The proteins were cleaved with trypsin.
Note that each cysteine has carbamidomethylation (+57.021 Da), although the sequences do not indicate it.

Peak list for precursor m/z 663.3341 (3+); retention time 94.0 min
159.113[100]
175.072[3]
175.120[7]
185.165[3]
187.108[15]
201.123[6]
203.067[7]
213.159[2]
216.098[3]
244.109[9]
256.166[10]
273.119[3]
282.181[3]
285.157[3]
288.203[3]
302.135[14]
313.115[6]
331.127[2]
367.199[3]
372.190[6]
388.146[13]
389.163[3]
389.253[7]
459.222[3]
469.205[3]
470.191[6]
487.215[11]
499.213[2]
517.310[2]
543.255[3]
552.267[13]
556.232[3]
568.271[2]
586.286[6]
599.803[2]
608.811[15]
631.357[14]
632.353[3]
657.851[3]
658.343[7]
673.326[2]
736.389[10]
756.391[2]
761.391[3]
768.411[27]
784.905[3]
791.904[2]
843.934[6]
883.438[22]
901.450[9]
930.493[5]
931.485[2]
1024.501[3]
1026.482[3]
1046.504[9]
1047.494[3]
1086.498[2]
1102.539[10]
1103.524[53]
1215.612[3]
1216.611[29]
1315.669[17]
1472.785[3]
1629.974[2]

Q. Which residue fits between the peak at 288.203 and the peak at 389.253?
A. A difference of 101.050 is observed; it matches threonine (T), residue mass 101.048.

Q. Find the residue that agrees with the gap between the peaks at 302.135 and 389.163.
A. The observed gap, 87.028, agrees with the residue mass of serine (S), 87.032.

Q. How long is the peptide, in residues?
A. It contains 18 residues.

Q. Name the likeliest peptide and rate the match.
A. SVDSQGVVIGYN(deam)HNQTLR
Confidence: 0.99
Other possibilities: none close

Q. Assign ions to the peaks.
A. 175.120 -> y1; 288.203 -> y2; 389.253 -> y3; 517.310 -> y4; 631.357 -> y5; 768.411 -> y6; 883.438 -> y7; 1046.504 -> y8; 1103.524 -> y9; 552.267 -> y9 2+; 1216.611 -> y10; 608.811 -> y10 2+; 1315.669 -> y11; 658.343 -> y11 2+; 736.389 -> y13 2+; 843.934 -> y15 2+; 901.450 -> y16 2+; 187.108 -> b2; 302.135 -> b3; 389.163 -> b4; 1086.498 -> y9-NH3; 543.255 -> y9-H2O 2+; 599.803 -> y10-H2O 2+; 791.904 -> y14-NH3 2+; 499.213 -> b5-H2O; 556.232 -> b6-H2O; 159.113 -> a2; 175.072 -> int. DS-CO; 185.165 -> int. VI-CO; 203.067 -> int. DS; 213.159 -> int. VI; 216.098 -> int. SQ; 256.166 -> int. GVV; 273.119 -> int. SQG; 285.157 -> int. QGV; 313.115 -> int. DSQ-H2O; 331.127 -> int. DSQ; 372.190 -> int. SQGV; 388.146 -> int. DSQG

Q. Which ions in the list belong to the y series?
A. y1, y2, y3, y4, y5, y6, y7, y8, y9, y10, y11, y13, y15 and y16.

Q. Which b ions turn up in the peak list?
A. b2, b3 and b4.